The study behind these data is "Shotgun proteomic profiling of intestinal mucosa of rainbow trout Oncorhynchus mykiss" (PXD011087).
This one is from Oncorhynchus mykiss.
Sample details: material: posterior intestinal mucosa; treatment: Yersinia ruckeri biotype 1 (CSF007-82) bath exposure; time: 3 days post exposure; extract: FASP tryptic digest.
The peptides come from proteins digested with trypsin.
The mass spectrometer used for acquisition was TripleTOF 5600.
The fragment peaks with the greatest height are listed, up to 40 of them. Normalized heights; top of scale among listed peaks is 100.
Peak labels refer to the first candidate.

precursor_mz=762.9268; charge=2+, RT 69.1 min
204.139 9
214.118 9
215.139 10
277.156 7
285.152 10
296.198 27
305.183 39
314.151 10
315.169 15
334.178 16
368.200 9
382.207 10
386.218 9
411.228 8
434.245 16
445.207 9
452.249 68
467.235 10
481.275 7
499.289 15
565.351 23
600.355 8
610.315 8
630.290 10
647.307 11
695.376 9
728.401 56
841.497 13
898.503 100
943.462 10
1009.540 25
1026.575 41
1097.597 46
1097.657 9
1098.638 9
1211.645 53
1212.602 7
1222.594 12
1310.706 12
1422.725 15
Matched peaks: 305.183 y3 +TGK, 452.249 y4 +F, 728.401 y6 +YI, 841.497 y7 +L, 898.503 y8 +G, 1026.575 y9 +Q, 1097.597 y10 +A, 1211.645 y11 +N, 1310.706 y12 +V, 215.139 b2 +LT, 499.289 b5 +VNA, 434.245 y4-H2O, 1009.540 y9-NH3, 296.198 b3-H2O, 411.228 b4-NH3, 481.275 b5-H2O, 610.315 b6-NH3, 214.118 internal VN, 277.156 internal LY, 315.169 internal TVN, 334.178 internal GLY
ID: LTVNAQGLYIFTGK
Posterior probability: 99%
Formula: C71H113N17O20
Monoisotopic mass: 1523.8348 Da